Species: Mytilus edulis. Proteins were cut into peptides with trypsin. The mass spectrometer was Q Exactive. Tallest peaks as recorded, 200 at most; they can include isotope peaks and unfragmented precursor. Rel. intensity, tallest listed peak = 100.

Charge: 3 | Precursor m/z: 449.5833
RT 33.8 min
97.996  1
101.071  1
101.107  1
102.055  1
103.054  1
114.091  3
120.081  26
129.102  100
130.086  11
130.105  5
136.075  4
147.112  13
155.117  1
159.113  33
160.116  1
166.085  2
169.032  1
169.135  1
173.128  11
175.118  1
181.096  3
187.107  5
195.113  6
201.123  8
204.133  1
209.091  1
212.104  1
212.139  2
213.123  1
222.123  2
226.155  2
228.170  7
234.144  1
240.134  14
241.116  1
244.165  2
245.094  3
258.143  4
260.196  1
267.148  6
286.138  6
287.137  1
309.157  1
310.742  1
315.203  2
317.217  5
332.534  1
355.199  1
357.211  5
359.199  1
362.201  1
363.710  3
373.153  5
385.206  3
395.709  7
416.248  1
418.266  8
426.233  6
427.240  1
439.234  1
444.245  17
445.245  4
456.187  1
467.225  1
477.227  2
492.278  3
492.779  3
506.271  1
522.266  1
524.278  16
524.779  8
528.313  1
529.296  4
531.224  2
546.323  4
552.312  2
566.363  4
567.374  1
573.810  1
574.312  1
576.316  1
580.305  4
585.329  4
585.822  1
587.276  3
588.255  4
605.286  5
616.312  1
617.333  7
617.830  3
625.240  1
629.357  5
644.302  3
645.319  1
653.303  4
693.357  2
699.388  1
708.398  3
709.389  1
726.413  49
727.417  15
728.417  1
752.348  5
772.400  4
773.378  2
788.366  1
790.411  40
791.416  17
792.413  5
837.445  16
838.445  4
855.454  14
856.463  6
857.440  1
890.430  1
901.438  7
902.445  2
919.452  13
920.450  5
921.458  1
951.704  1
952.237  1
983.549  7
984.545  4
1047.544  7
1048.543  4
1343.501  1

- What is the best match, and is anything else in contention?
  ISVKEPM[Oxidation]QTGIK 99%

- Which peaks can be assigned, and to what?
  immonium Q = 101.07; immonium K = 101.11; immonium E = 102.06; y(1)-H2O = 129.10; y(1)-NH3 = 130.09; y(1)-H2O isotope = 130.11; y(1) = 147.11; y(3)++ = 159.11; a(2) = 173.13; b(2) = 201.12; y(2) = 260.20; internal QTG = 287.14; internal SVK = 315.20; y(3) = 317.22; internal KEP = 355.20; internal VKE = 357.21; y(7)-CH4SO++ = 363.71; internal PM[Oxidation]Q = 373.15; y(7)++ = 395.71; y(4) = 418.27; internal SVKE = 444.25; internal SVKE isotope = 445.25; y(9)-CH4SO++ = 492.28; y(9)-CH4SO++ isotope = 492.78; y(9)++ = 524.28; y(9)++ isotope = 524.78; y(5)-H2O = 528.31; y(5)-NH3 = 529.30; internal PM[Oxidation]QTG = 531.22; y(5) = 546.32; y(10)++ = 573.81; y(10)++ isotope = 574.31; y(11)-CH4SO++ = 585.33; y(11)++ = 617.33; y(11)++ isotope = 617.83; y(6)-CH4SO = 629.36; internal PM[Oxidation]QTGI = 644.30; y(6) = 693.36; y(7)-CH4SO = 726.41; y(7)-CH4SO isotope = 727.42; y(7)-CH4SO 2nd isotope = 728.42; y(7)-H2O = 772.40; y(7)-NH3 = 773.38; y(7) = 790.41; y(7) isotope = 791.42; y(7) 2nd isotope = 792.41; y(8)-CH4SO = 855.45; y(8)-CH4SO isotope = 856.46; y(8)-H2O = 901.44; y(8)-H2O isotope = 902.45; y(8) = 919.45; y(8) isotope = 920.45; y(8) 2nd isotope = 921.46; y(9)-CH4SO = 983.55; y(9)-CH4SO isotope = 984.55; y(9) = 1047.54; y(9) isotope = 1048.54

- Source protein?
  ATP synthase subunit alpha (MEDL_55948, A0A8S3UNN8), residues 182 to 193 (not unique: other genes encoding it, 1).

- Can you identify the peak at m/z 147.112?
  m/z 147.112 is identified as y(1), representing the last residue (K), charge 1+.

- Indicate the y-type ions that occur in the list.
  y1, y2, y3, y4, y5, y6, y7, y8, y9, y10 and y11.

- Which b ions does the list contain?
  b2.